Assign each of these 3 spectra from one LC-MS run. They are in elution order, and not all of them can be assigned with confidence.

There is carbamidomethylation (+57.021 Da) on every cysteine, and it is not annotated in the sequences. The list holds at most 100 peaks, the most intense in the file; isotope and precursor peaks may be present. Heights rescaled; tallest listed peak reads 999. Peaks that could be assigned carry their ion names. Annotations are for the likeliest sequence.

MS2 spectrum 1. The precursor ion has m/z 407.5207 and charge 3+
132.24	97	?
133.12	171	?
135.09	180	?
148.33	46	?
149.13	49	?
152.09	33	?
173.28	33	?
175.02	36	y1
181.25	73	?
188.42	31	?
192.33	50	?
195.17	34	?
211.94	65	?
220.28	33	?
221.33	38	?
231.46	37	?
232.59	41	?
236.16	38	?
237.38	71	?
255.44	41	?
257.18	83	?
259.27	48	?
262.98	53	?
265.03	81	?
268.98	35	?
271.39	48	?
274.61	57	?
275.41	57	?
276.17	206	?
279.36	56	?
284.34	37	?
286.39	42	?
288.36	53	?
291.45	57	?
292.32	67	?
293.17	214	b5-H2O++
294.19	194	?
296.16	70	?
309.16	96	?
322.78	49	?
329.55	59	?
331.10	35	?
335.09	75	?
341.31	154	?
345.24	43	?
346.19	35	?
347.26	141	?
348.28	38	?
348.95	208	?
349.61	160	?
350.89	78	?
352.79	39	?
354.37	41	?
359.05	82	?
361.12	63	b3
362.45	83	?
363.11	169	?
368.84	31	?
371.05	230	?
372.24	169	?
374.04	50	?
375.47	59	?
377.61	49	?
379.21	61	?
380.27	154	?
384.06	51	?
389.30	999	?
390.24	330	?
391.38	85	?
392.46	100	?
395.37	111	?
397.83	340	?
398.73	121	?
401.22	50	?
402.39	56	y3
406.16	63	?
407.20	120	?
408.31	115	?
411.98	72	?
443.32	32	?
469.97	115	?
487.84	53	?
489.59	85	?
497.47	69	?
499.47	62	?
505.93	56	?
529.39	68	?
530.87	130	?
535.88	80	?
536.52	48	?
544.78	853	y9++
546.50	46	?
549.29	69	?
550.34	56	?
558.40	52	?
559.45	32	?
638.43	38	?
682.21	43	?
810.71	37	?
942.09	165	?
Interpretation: MDNQNSERAR
Chance of being right: 0.60
Also possible: none of these (0.40)

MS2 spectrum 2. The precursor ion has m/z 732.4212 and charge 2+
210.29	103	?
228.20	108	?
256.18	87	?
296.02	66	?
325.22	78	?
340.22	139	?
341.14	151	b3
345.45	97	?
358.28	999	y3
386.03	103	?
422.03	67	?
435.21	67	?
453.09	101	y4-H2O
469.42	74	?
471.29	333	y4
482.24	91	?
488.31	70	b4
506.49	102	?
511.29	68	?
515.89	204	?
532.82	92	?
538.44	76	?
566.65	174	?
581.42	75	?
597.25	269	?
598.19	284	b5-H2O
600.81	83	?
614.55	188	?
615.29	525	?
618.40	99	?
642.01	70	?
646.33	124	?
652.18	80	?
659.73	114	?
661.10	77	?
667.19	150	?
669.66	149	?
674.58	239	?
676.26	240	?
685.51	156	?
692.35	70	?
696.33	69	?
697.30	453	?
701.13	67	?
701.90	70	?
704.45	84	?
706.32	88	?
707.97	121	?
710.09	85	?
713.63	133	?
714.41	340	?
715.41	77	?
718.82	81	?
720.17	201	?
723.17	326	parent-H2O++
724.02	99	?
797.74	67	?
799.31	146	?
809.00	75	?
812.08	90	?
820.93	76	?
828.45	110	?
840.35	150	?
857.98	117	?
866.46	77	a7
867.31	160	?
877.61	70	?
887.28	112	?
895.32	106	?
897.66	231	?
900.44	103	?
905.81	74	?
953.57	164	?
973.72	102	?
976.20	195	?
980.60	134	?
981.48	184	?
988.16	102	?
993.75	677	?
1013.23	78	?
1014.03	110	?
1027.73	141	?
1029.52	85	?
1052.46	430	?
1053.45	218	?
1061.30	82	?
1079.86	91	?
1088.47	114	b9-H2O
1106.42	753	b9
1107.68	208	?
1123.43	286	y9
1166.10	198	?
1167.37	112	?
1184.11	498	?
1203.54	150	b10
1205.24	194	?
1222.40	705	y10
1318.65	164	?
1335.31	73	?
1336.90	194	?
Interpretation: IKVFQDYVLPNK
Chance of being right: 0.99
Modified residues: none
Precursor error: +6.4 ppm
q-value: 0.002
Source protein: Lipoprotein (lp_2350, F9UQQ2)

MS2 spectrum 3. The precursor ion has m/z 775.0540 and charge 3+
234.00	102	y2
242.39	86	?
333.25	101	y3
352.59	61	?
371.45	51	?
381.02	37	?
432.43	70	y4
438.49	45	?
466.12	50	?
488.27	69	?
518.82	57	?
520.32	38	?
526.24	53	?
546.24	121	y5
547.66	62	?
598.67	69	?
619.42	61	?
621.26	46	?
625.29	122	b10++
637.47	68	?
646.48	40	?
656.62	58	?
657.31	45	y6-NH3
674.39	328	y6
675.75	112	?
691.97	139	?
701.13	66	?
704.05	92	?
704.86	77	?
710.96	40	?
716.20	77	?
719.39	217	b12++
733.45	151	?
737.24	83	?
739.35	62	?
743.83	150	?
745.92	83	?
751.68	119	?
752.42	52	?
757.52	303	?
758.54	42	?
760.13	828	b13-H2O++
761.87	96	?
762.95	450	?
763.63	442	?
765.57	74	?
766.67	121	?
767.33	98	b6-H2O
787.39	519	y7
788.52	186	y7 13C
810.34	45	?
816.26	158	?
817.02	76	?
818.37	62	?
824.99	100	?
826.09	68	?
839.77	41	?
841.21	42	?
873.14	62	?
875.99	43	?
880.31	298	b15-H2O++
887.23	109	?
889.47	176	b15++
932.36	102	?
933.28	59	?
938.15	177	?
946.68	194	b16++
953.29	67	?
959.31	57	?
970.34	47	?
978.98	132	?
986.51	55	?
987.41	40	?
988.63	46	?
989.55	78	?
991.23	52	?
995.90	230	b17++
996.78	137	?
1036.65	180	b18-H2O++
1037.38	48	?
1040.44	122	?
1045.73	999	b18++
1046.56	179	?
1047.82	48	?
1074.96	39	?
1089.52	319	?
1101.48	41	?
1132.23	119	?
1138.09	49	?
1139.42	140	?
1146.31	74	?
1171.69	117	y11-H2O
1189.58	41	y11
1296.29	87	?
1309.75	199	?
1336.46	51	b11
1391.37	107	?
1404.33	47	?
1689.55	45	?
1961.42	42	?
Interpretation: KQIWDNDM[Oxidation]SDSTVLQNVVSK
Chance of being right: 0.95
Modified residues: oxidation on M8
Precursor error: +10.3 ppm
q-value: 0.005
Source protein: Foldase protein PrsA 1 (prsA1, Q88X05)

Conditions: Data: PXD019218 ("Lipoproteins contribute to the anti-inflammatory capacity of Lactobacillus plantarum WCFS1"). The sample material stems from Lactiplantibacillus plantarum WCFS1. Lactobacillus plantarum WCFS1 wild type and its lgt (prolipoprotein diacylglyceryl transferase) deletion mutant were compared by proteomics of culture supernatant proteins. The aim was to see how loss of lipoprotein acylation changes the secreted proteins, including release of lipoproteins. Conditions of this sample: strain: WCFS1; material: culture supernatant proteins; medium: chemically defined medium; extract: TCA precipitation, SDS-PAGE gel slices; genotype: lgt deletion mutant; fraction: gel slice 2. Digest: trypsin. The spectra come from LTQ Orbitrap, and fragmentation was by CID. Fragment m/z values are accurate only to about 0.5.